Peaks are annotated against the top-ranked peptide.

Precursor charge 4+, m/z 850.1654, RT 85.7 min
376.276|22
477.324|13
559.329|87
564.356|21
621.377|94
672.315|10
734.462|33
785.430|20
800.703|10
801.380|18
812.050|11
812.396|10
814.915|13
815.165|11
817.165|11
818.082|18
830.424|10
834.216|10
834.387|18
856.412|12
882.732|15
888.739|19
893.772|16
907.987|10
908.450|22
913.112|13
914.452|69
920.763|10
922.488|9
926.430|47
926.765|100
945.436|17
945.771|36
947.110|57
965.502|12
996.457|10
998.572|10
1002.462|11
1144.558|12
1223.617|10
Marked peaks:
  376.276 y1
  477.324 y2
  564.356 y3
  621.377 y4
  672.315 b10-98^2
  734.462 y5
  800.703 b16^3
  834.387 b17^3
  888.739 b18^3
  922.488 y12^2
  926.430 b19^3
  926.765 b19^3 iso1
  945.436 b20^3
  945.771 b20^3 iso1
  998.572 y7
Best candidate: (+229.16)-RDGS(+79.97)VEMNNEIEK(+229.16)EDDTYLGSTK(+229.16)
Confidence in the match: fairly confident
PTMs: a TMT 6/10/11-plex tag on the N-terminus, phosphorylation on S4, a TMT 6/10/11-plex tag on K13 and a TMT 6/10/11-plex tag on K23 | Calculated monoisotopic mass: 3396.6365 Da | Precursor error: -1.2 ppm | Explained intensity: 48% | Protein: Uncharacterized protein (PF3D7_0504800, C0H4C4) | Observed mass: 3396.632 Da | Order not fixed by the main ion series: R1-I11, E12-D16

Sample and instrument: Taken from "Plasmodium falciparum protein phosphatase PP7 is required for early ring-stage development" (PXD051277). The sample material stems from Plasmodium falciparum 3D7. The study examines the role of the calcium-dependent phosphatase PP7 in asexual blood-stage Plasmodium falciparum using a rapamycin-inducible DiCre gene disruption line. Schizonts from vehicle (DMSO) and rapamycin-treated PP7-HA:loxP parasites (five replicates each) were pooled into one TMT10plex set for phosphoproteomics, so each run mixes both conditions. Experimental condition: strain: 3D7 DiCre PP7-HA:loxP; material: schizonts (saponin-lysed parasite pellet); medium: RPMI 1640 with Albumax II in human erythrocytes; extract: SMOAC phosphopeptide enrichment, basic reversed-phase fractionation; tmt channels: vehicle (DMSO) vs rapamycin-induced PP7 disruption, 5 each; fraction: fraction 4. Enzyme used for proteolysis: trypsin. For these measurements the instrument was Orbitrap Eclipse and fragmentation was done by CID.